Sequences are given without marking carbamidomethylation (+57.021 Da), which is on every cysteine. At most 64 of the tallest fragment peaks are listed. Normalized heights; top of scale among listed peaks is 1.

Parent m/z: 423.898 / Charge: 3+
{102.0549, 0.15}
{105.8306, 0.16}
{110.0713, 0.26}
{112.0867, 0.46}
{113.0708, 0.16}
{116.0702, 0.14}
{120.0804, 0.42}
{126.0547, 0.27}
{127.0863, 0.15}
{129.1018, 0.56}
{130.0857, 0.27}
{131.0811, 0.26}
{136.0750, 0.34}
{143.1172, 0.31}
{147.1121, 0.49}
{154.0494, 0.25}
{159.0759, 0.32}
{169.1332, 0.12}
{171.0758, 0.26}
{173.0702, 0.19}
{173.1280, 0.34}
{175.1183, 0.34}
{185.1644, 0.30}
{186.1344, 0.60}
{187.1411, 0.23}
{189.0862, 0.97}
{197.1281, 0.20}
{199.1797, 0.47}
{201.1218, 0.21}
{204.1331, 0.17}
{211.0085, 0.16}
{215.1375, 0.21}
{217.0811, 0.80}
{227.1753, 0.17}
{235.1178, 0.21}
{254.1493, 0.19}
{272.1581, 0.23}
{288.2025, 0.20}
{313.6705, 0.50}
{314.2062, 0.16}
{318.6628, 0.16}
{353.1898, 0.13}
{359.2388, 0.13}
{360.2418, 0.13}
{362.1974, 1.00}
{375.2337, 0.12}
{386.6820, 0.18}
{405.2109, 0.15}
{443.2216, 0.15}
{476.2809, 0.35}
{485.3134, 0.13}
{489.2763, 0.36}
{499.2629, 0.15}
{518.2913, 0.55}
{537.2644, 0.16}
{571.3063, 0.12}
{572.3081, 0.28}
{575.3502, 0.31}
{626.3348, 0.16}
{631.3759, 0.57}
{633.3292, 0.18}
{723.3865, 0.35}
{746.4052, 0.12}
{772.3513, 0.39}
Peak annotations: 147.1121 is y1 +K, 362.1974 is y3 +QS, 499.2629 is y4 +H, 772.3513 is y7 +SAD, 386.6820 is y7++, 443.2216 is y8++ +L, 159.0759 is b2 +GT, 272.1581 is b3 +I, 129.1018 is y1-H2O, 130.0857 is y1-NH3, 254.1493 is b3-H2O, 131.0811 is a2, 314.2062 is int. LLS, 110.0713 is H immonium
Rank 1: GTILLSADHQSK
Assignment confidence: very strong
Modified residues: none
Backbone bonds with an ion: 7 of 11
From protein: Glutamate dehydrogenase 2 (glud2, Q54VI3)
Position in protein: 597-608

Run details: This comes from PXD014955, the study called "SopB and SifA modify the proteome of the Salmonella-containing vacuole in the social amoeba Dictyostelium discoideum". Organisms in this study: Dictyostelium discoideum and Salmonella enterica subsp. enterica serovar Typhimurium str. 14028S. Conditions of this sample: fraction: gel slice 5. Digestion enzyme: trypsin. MS/MS on Q Exactive, fragmentation by HCD.